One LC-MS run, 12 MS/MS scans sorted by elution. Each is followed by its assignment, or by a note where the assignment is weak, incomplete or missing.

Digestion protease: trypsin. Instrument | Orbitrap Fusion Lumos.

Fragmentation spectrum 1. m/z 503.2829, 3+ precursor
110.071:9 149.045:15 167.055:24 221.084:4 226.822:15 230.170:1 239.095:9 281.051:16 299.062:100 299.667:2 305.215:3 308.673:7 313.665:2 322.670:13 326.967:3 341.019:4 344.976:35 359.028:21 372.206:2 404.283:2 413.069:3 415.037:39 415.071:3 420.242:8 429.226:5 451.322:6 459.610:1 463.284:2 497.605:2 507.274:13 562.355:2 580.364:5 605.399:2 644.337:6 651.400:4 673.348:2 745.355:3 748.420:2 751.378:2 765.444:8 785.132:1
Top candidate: (tmtpro)-N(deam)SHVNAEK(tmtpro) (0.99)
Source protein: Methyl-accepting chemotaxis protein (mcp, Q6MNZ1)
Protein positions: 33-40
Species: Bdellovibrio bacteriovorus
Fragment assignments: y1 at 451.322; y2 at 580.364; y3 at 651.400; y4 at 765.444; b1 at 420.242; b2 at 507.274; b3 at 644.337; b3++ at 322.670; b4++ at 372.206; b5++ at 429.226; y2-H2O at 562.355; y4-NH3 at 748.420; b3-H2O++ at 313.665; precursor-NH3+++ at 497.605; H immonium at 110.071; intact tag at 305.215

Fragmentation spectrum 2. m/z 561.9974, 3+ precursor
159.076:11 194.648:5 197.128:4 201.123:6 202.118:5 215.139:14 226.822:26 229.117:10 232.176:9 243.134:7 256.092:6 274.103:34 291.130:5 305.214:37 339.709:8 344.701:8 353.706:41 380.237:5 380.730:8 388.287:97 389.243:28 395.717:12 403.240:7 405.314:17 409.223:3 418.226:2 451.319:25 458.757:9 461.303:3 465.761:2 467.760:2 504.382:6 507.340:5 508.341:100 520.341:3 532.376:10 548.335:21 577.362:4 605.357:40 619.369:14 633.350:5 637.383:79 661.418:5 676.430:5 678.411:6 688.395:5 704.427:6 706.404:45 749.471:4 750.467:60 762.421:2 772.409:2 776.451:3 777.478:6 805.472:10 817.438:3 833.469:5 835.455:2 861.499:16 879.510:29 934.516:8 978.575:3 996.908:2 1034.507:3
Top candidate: TGDK(tmtpro)VELEGK(tmtpro) (0.99)
Fragment assignments: y1 at 451.319; y2 at 508.341; y3 at 637.383; y4 at 750.467; y5 at 879.510; y6 at 978.575; b2 at 159.076; b3 at 274.103; b4 at 706.404; b4++ at 353.706; b5 at 805.472; b5++ at 403.240; b6 at 934.516; b6++ at 467.760; y3-H2O at 619.369; y5-H2O at 861.499; b3-H2O at 256.092; b4-H2O at 688.395; b4-H2O++ at 344.701; b6-H2O++ at 458.757; a4 at 678.411; a5 at 777.478; internal VE-CO at 201.123; internal EL-CO at 215.139; internal VE at 229.117; internal EL at 243.134; internal K(tmtpro)V-CO at 504.382; internal DK(tmtpro)-CO at 520.341; internal K(tmtpro)V at 532.376; internal DK(tmtpro) at 548.335; internal GDK(tmtpro) at 605.357; internal K(tmtpro)VE at 661.418; internal GDK(tmtpro)V at 704.427; internal DK(tmtpro)VE at 776.451; intact tag at 305.214

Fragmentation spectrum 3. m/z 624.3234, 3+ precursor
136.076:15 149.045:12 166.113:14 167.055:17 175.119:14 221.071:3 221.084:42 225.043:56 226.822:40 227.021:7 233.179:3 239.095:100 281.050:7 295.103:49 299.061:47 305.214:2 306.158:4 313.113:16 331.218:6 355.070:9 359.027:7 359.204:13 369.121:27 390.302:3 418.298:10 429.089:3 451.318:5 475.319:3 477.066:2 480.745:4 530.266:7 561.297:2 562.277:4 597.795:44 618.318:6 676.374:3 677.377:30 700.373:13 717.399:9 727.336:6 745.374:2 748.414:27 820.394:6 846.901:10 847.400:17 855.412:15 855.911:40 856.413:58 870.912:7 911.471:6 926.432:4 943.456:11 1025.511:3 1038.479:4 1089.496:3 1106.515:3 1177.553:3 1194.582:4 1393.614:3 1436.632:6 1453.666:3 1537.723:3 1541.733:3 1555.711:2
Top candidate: (tmtpro)-IGSDAYNQ(deam)GLSERR (0.95)
Fragment assignments: y1 at 175.119; y2 at 331.218; y2++ at 166.113; y6 at 717.399; y6++ at 359.204; y8++ at 480.745; y9++ at 562.277; y10 at 1194.582; y10++ at 597.795; y13 at 1453.666; y13++ at 727.336; b1 at 418.298; b2 at 475.319; b4 at 677.377; b5 at 748.414; b6 at 911.471; b7 at 1025.511; y4-NH3 at 530.266; y6-NH3 at 700.373; y8-NH3 at 943.456; y9-NH3 at 1106.515; y10-NH3 at 1177.553; y13-NH3 at 1436.632; a1 at 390.302; precursor-H2O+++ at 618.318; Y immonium at 136.076; intact tag at 305.214

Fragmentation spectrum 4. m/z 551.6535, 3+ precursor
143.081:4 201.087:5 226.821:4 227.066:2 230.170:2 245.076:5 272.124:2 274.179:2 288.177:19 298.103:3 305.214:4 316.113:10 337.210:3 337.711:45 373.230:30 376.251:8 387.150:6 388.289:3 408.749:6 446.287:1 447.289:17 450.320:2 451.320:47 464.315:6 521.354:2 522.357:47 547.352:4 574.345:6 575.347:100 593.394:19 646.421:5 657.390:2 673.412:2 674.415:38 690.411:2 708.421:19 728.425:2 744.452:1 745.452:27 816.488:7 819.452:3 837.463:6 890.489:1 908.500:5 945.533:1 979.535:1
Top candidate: (tmtpro)-AAQVAAEDAAK(tmtpro) (0.99)
Source protein: Small ribosomal subunit protein uS11 (rpsK, Q6MJ34)
Protein positions: 63-73
Species: Bdellovibrio bacteriovorus
Fragment assignments: y1 at 451.320; y2 at 522.357; y3 at 593.394; y4 at 708.421; y5 at 837.463; y6 at 908.500; y7 at 979.535; b1 at 376.251; b2 at 447.289; b3 at 575.347; b4 at 674.415; b5 at 745.452; b6 at 816.488; b7 at 945.533; y4-H2O at 690.411; y5-H2O at 819.452; y6-H2O at 890.489; b4-NH3 at 657.390; b5-NH3 at 728.425; a3 at 547.352; a4 at 646.421; internal AA at 143.081; internal AE at 201.087; internal ED-H2O at 227.066; internal ED at 245.076; internal AAE at 272.124; internal AED-H2O at 298.103; internal AED at 316.113; internal AAED at 387.150; intact tag at 305.214

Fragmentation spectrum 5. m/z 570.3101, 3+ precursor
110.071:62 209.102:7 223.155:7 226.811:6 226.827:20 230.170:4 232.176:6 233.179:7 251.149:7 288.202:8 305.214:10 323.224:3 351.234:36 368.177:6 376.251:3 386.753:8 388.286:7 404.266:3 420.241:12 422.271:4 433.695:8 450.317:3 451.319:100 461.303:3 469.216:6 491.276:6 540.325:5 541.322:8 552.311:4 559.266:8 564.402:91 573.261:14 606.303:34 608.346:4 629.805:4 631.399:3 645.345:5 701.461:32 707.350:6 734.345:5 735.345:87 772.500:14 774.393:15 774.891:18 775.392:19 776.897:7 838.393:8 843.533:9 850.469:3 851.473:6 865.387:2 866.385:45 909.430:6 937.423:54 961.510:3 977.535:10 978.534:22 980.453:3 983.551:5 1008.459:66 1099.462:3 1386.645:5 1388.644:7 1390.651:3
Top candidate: (tmtpro)-N(deam)ADEMAAHLK(tmtpro) (0.99)
Fragment assignments: y1 at 451.319; y2 at 564.402; y3 at 701.461; y3++ at 351.234; y4 at 772.500; y4++ at 386.753; y5 at 843.533; y5++ at 422.271; y7++ at 552.311; y9++ at 645.345; b1 at 420.241; b2 at 491.276; b3 at 606.303; b4 at 735.345; b5 at 866.385; b6 at 937.423; b7 at 1008.459; b8++ at 573.261; b9++ at 629.805; a4 at 707.350; a5 at 838.393; a6 at 909.430; internal AH at 209.102; internal HL-CO at 223.155; internal HL at 251.149; H immonium at 110.071; intact tag at 305.214

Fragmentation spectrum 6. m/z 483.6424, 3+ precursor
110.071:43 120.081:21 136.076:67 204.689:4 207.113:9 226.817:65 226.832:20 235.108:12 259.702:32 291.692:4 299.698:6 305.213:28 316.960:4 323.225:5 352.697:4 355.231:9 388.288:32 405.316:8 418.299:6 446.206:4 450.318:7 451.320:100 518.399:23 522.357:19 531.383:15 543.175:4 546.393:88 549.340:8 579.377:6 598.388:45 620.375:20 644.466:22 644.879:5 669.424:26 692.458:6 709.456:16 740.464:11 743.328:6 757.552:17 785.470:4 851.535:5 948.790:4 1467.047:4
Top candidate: K(tmtpro)IYAAFK(tmtpro) (0.75) or something else (0.25)
Fragment assignments: y1 at 451.320; y2 at 598.388; y2++ at 299.698; y3 at 669.424; y4 at 740.464; b2 at 546.393; b3 at 709.456; b3++ at 355.231; b5 at 851.535; a1 at 405.316; a2 at 518.399; internal YA-CO at 207.113; internal YA at 235.108; F immonium at 120.081; Y immonium at 136.076; intact tag at 305.213

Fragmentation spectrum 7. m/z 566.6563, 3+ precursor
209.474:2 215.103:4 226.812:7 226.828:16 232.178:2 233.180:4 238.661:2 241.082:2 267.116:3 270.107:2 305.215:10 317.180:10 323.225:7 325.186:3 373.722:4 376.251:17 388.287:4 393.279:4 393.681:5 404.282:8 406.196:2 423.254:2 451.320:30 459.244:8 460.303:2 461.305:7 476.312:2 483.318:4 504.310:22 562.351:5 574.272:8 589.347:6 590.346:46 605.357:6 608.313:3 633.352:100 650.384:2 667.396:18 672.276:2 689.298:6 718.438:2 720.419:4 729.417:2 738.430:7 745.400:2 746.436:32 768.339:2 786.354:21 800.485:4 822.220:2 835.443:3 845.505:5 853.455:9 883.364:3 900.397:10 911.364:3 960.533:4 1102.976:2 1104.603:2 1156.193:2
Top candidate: (tmtpro)-AQQ(deam)IVDATDK(tmtpro) (0.98)
Fragment assignments: y1 at 451.320; y3 at 667.396; y4 at 738.430; y5 at 853.455; b1 at 376.251; b2 at 504.310; b3 at 633.352; b4 at 746.436; b5 at 845.505; b6 at 960.533; y4-H2O at 720.419; y5-H2O at 835.443; b4-NH3 at 729.417; a2 at 476.312; a3 at 605.357; a4 at 718.438; internal VD at 215.103; intact tag at 305.215

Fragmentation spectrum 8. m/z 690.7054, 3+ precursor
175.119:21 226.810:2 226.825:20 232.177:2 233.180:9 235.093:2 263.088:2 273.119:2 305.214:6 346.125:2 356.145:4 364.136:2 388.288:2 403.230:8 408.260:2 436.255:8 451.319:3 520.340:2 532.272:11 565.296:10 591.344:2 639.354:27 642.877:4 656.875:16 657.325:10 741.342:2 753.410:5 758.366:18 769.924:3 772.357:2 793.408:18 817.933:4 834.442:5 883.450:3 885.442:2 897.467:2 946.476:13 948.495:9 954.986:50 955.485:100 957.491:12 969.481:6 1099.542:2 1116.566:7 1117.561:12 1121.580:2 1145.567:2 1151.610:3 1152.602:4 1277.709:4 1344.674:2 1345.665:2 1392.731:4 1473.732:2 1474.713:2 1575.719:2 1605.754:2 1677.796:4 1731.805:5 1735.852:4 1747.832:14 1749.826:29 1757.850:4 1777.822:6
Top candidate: (tmtpro)-MQ(deam)IDSK(tmtpro)PEELDR (0.99)
Fragment assignments: y1 at 175.119; y3 at 403.230; y4 at 532.272; y6 at 758.366; y8 at 1277.709; y8++ at 639.354; y9 at 1392.731; y10++ at 753.410; y11++ at 817.933; b1 at 436.255; b2 at 565.296; b4 at 793.408; b6++ at 656.875; b8++ at 769.924; b9++ at 834.442; b11++ at 948.495; y2-NH3 at 273.119; y6-NH3 at 741.342; a1 at 408.260; internal PEE at 356.145; intact tag at 305.214

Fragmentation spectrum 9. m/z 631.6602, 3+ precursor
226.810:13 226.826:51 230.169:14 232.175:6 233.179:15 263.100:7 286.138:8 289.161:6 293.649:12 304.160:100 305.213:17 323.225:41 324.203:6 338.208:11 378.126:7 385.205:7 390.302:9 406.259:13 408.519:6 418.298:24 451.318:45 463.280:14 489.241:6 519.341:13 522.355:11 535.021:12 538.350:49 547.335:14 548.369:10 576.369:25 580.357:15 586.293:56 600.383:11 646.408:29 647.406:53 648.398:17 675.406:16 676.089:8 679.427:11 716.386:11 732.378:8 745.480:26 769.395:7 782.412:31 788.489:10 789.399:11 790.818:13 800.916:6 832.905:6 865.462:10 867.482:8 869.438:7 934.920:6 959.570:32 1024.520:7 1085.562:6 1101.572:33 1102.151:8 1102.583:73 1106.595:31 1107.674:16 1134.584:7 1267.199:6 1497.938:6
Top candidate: (tmtpro)-TGIAFDDSPVPAQ(deam)NR (0.85) or (tmtpro)-TGIAFDDSPVPAQN(deam)R (0.10)
Localization is not certain.
Fragment assignments (top candidate): y2 at 289.161; y4 at 489.241; y5 at 586.293; y5++ at 293.649; y7 at 782.412; y8 at 869.438; b1 at 406.259; b2 at 463.280; b3 at 576.369; b4 at 647.406; b7 at 1024.520; a3 at 548.369; internal FDD at 378.126; intact tag at 305.213

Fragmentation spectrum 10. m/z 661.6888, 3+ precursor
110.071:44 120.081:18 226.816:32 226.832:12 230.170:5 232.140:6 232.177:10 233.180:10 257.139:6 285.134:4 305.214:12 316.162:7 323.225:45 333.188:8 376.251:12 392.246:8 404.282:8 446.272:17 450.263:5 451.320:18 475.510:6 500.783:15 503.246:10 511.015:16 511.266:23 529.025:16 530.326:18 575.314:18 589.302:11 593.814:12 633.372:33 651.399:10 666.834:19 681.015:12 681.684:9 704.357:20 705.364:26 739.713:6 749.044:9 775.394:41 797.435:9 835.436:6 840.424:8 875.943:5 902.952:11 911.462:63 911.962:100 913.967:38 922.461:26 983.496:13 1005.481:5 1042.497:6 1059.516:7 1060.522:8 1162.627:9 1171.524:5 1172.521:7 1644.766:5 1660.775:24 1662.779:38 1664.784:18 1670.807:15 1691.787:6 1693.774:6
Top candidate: (tmtpro)-SLYEADLVDEAK(tmtpro) + a sodium ion in place of a proton (+21.982 Da) (site open) (0.35) or something else (0.65)
Fragment assignments: y1 at 451.320; y3 at 651.399; y6++ at 500.783; y8++ at 593.814; b1 at 392.246; b4 at 797.435; b6 at 983.496; intact tag at 305.214

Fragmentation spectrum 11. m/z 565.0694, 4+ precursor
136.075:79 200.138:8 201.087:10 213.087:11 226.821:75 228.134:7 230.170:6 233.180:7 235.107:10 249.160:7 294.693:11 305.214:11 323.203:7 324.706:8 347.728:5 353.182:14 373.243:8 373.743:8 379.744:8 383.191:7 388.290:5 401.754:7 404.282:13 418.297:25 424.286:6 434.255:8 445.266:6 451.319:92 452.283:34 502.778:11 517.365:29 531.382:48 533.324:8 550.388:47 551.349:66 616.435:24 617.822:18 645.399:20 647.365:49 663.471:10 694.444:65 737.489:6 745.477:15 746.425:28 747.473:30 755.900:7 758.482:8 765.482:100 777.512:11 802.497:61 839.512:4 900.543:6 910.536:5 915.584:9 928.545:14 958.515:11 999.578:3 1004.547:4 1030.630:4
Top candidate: (tmtpro)-FVPVYITEN(deam)MIGHK(tmtpro) (0.98)
Source protein: Small ribosomal subunit protein uS19 (rpsS, Q6MJ18)
Protein positions: 57-70
Species: Bdellovibrio bacteriovorus
Fragment assignments: y1 at 451.319; y2++ at 294.693; y3 at 645.399; y3++ at 323.203; y4 at 758.482; y4++ at 379.744; y5++ at 445.266; y6 at 1004.547; y6++ at 502.778; y8++ at 617.822; y10++ at 755.900; b1 at 452.283; b2 at 551.349; b4 at 747.473; b5 at 910.536; a1 at 424.286; Y immonium at 136.075; intact tag at 305.214

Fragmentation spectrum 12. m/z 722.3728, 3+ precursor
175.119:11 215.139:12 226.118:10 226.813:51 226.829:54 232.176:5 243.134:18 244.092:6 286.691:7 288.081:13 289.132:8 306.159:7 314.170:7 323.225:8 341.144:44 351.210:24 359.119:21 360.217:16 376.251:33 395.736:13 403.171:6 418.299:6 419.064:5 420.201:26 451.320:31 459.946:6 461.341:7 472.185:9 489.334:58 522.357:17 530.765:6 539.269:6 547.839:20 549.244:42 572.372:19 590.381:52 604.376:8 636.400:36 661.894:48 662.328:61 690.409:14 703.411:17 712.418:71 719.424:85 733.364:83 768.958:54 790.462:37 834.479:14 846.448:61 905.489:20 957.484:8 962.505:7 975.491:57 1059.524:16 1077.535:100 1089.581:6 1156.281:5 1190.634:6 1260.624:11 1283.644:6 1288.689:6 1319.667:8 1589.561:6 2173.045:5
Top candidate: (tmtpro)-ALTEAN(deam)GDIELAIENMR (0.99)
Fragment assignments: y1 at 175.119; y2 at 306.159; y3 at 420.201; y4 at 549.244; y5 at 662.328; y6 at 733.364; y7 at 846.448; y8 at 975.491; y11 at 1260.624; b1 at 376.251; b2 at 489.334; b3 at 590.381; b4 at 719.424; b5 at 790.462; b6 at 905.489; b7 at 962.505; b8 at 1077.535; b10 at 1319.667; y2-NH3 at 289.132; y3-NH3 at 403.171; y8-H2O at 957.484; b3-H2O at 572.372; b8-H2O at 1059.524; a2 at 461.341; internal LT at 215.139; internal IE at 243.134; internal EN at 244.092; internal N(deam)GD at 288.081; internal ELA at 314.170; internal AN(deam)GD at 359.119